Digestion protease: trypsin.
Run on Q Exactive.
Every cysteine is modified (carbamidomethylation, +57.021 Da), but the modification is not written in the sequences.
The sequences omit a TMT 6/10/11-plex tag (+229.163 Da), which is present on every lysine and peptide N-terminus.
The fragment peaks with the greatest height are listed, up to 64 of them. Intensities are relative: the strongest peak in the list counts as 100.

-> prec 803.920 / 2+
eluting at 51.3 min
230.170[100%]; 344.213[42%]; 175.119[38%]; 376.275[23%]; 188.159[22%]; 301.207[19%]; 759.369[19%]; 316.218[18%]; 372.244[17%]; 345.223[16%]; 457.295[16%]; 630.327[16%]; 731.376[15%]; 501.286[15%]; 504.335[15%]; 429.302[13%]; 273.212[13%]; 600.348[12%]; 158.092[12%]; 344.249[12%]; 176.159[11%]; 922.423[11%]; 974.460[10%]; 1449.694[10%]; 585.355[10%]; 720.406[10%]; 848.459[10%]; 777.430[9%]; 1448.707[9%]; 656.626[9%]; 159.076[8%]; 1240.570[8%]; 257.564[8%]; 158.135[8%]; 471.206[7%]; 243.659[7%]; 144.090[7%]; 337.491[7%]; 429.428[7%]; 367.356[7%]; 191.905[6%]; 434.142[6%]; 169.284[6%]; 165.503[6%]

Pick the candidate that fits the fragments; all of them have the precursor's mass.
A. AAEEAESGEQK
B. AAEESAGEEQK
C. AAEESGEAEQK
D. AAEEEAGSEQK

It's D: AAEEEAGSEQK. Number of matched b and y ions: 8 for A, 7 for B, 7 for C and 11 for D.

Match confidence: very high
Peak identities: 230.170 [intact tag], 273.212 [a1], 301.207 [b1], 344.249 [a2], 372.244 [b2], 376.275 [y1], 501.286 [b3], 504.335 [y2], 630.327 [b4], 720.406 [y4], 731.376 [a5], 759.369 [b5], 777.430 [y5], 848.459 [y6], 974.460 [b8]